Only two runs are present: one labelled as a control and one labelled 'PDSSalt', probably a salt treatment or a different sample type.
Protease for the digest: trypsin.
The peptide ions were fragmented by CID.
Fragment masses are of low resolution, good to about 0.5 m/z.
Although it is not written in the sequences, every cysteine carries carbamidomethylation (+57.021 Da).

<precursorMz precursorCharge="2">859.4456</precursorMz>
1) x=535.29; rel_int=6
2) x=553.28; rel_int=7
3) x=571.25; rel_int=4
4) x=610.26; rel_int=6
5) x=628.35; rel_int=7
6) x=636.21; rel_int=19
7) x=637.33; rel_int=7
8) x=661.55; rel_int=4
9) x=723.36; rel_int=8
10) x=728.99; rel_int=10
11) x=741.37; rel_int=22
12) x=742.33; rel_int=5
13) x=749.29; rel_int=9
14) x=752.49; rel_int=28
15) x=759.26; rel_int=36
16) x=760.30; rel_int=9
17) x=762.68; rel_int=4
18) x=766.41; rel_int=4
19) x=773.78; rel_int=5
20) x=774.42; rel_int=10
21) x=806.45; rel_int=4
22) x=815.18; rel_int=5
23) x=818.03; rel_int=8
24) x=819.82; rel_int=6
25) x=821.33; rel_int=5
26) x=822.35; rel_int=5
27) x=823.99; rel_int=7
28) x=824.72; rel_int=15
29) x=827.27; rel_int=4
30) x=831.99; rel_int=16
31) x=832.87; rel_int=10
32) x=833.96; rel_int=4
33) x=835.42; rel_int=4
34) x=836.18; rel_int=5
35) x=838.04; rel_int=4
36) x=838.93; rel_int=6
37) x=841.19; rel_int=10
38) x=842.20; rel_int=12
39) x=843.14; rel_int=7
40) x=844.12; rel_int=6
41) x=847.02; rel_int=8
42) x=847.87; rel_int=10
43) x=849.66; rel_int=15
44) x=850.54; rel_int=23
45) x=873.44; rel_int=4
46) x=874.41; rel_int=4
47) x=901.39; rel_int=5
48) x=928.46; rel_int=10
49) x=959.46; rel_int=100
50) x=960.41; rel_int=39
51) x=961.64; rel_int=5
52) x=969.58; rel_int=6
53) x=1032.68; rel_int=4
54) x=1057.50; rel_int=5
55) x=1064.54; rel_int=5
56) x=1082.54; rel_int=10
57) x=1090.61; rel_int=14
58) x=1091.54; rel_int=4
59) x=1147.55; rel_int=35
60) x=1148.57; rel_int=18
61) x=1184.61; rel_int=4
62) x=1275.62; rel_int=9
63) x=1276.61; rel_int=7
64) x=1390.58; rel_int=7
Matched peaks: 535.29 y4 | 636.21 y5 | 749.29 y6 | 959.46 y8 | 1090.61 y9 | 1147.55 y10 | 1275.62 y12 | 1390.58 y13 | 752.49 y14(2+) | 571.25 b6 | 628.35 b7 | 759.26 b8 | 969.58 b10 | 1082.54 b11 | 553.28 b6-H2O | 610.26 b7-H2O | 741.37 b8-H2O | 1064.54 b11-H2O | 850.54 precursor-H2O(2+) | 637.33 y5+i | 742.33 b8-H2O+i | 760.30 b8+i | 960.41 y8+i | 1091.54 y9+i | 1148.57 y10+i | 1276.61 y12+i
Potential peptides: {"TILDGAGMPLLTMQEK": 0.99}
Elemental formula: C74H128N18O24S2
Calculated mass: 1716.8790 Da
Matched intensity: 63%